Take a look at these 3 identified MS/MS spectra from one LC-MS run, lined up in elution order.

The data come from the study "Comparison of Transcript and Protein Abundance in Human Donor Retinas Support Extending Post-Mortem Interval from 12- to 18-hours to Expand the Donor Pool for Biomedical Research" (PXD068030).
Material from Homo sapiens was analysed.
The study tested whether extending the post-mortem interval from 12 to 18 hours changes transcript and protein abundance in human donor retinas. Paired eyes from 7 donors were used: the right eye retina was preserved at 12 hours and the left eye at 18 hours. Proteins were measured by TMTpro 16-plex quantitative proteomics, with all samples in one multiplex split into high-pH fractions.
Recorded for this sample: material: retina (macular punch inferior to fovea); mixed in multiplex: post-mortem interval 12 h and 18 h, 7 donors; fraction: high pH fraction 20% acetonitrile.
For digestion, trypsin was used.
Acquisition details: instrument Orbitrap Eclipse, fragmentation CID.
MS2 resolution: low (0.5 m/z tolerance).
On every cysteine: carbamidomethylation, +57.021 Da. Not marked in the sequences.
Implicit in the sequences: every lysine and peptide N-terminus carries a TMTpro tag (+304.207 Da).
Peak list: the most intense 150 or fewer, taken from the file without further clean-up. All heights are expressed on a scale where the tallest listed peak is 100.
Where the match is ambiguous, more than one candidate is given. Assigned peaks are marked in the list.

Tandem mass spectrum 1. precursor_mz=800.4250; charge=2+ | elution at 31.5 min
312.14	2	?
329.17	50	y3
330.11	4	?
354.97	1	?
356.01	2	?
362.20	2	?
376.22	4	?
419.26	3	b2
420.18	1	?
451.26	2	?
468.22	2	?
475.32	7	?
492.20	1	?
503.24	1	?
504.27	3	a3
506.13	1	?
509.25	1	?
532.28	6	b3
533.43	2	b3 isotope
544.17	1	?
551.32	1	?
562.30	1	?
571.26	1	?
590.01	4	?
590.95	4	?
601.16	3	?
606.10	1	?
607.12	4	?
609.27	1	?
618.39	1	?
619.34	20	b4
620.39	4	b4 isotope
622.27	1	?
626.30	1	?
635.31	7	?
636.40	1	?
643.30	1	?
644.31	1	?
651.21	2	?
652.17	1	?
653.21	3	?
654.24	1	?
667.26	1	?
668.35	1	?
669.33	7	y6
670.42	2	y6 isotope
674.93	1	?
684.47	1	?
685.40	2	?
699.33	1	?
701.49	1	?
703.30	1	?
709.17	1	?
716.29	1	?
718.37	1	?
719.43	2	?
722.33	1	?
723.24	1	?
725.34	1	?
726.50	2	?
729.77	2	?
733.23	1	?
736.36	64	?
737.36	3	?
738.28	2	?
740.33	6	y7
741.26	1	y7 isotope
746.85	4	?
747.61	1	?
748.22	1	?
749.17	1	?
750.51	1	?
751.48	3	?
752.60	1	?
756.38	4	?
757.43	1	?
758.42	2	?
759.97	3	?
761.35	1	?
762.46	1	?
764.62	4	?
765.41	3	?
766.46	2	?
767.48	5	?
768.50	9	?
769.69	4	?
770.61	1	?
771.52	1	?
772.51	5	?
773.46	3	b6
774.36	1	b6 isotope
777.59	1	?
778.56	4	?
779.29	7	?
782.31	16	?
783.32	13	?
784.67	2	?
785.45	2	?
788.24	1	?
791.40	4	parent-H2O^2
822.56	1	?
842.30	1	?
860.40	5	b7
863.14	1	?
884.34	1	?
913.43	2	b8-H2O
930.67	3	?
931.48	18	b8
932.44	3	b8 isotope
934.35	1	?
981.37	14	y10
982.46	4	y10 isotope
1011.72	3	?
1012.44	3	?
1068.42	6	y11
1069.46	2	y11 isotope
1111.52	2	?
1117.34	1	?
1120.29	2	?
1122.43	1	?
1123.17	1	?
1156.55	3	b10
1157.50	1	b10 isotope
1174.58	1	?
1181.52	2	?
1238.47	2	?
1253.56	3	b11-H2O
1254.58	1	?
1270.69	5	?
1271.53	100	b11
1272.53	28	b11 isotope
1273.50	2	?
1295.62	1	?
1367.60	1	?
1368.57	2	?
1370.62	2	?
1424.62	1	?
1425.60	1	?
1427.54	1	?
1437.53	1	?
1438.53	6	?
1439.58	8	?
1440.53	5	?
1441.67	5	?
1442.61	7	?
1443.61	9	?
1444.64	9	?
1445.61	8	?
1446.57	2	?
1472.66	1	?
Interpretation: GGLSPGSAPQDPGR, probability 0.99
Formula: C61[13C]7H111N19[15N]2O23
Precursor mass error: +1.1 ppm
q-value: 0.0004
Protein match: Probable G-protein coupled receptor 179 (GPR179, Q6PRD1)
Location: 1329-1342

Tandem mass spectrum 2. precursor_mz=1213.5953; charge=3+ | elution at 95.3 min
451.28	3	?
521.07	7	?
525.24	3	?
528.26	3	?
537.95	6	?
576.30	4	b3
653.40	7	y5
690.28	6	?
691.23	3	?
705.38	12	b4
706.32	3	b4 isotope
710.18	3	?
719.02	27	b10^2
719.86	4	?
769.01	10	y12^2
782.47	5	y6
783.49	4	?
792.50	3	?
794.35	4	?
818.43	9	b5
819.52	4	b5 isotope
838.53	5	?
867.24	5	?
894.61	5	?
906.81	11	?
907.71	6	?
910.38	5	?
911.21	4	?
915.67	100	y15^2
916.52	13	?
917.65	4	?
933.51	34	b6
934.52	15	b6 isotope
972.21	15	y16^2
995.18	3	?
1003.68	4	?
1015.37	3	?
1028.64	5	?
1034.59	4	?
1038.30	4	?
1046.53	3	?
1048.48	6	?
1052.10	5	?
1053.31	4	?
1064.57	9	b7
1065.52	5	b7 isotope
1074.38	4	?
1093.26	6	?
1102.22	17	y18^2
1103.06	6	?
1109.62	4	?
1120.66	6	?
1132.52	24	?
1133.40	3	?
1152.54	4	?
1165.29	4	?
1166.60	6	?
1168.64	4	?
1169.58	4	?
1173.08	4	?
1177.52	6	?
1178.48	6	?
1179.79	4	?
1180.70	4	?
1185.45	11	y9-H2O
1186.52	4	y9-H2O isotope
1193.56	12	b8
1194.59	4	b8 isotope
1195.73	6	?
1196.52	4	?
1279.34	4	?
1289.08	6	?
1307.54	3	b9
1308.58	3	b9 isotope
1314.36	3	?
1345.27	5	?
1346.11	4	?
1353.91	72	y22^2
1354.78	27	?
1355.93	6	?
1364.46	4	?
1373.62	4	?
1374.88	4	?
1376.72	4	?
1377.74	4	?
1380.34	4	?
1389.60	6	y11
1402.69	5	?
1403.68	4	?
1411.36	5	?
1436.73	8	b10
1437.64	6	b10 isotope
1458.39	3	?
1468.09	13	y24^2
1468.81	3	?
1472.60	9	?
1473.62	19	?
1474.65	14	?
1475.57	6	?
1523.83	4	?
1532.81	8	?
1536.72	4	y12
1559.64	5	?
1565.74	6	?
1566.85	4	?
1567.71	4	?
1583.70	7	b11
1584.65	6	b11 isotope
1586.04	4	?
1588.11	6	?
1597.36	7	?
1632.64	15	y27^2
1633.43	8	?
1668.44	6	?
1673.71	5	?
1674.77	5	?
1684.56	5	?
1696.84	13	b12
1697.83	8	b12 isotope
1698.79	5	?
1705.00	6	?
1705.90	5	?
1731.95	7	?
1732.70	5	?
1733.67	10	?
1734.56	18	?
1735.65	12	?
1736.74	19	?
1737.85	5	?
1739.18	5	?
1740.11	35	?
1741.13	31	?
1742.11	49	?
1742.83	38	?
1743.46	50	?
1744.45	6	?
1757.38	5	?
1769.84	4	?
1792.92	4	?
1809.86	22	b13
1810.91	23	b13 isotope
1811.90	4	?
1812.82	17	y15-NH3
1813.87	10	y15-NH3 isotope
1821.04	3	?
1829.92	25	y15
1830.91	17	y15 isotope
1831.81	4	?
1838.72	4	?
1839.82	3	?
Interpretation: AAEELDMENEFLLPPVFGEEYEEQPRPR, probability 0.99
Formula: C156[13C]7H245N37[15N]2O53S
Precursor mass error: +1.9 ppm
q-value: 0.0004
Protein match: Zinc finger MYM-type protein 2 (ZMYM2, Q9UBW7)
Location: 1013-1040

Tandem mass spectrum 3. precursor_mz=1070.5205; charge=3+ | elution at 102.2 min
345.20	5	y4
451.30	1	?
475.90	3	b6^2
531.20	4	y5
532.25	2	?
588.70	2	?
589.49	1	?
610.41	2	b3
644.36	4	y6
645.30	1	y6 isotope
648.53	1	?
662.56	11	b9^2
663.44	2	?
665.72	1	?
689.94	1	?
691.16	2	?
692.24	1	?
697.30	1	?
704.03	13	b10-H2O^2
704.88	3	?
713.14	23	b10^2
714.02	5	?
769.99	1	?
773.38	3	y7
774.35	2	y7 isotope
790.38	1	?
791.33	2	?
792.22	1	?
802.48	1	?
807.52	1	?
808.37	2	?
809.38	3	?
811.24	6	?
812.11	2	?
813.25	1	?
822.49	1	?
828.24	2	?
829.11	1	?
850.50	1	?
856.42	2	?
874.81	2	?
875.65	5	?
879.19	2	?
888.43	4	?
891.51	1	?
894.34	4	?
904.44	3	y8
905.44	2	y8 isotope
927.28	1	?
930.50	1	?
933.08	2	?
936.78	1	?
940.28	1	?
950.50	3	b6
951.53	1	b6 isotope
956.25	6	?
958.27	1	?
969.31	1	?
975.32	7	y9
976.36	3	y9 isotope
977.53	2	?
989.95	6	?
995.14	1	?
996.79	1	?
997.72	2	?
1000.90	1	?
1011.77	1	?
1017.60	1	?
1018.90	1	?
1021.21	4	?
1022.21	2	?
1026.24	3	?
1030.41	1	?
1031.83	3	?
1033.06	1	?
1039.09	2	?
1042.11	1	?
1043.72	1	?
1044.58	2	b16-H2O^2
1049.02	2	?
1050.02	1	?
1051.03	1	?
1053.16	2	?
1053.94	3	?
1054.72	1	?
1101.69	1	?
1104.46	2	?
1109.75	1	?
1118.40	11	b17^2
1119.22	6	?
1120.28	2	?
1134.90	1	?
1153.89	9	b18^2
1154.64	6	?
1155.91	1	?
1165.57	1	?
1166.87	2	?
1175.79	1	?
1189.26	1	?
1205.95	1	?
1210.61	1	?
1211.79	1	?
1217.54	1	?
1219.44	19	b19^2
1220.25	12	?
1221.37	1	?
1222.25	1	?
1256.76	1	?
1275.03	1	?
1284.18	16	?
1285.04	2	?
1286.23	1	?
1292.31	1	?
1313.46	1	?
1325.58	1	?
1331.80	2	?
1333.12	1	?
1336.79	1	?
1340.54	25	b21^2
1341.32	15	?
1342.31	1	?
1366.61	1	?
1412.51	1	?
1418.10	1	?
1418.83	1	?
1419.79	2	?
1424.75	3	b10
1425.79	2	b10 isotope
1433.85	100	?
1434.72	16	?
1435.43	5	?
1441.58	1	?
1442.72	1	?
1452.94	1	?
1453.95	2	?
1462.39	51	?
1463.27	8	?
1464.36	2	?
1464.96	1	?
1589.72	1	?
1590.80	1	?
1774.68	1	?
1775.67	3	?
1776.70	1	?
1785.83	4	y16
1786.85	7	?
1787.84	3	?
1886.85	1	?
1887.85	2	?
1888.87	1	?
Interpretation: APHPDQPEFTPVQDELEAMELWGP(+15.99)GV, probability 0.85; alternatively APHPDQPEFTPVQDELEAMELW(+15.99)GPGV, probability 0.10
The site of the modification is ambiguous.
Formula: C138[13C]7H214N32[15N]2O46S
Precursor mass error: +1.5 ppm
Protein match: Collagen alpha-1(XIV) chain (COL14A1, Q05707)
Location: 1771-1796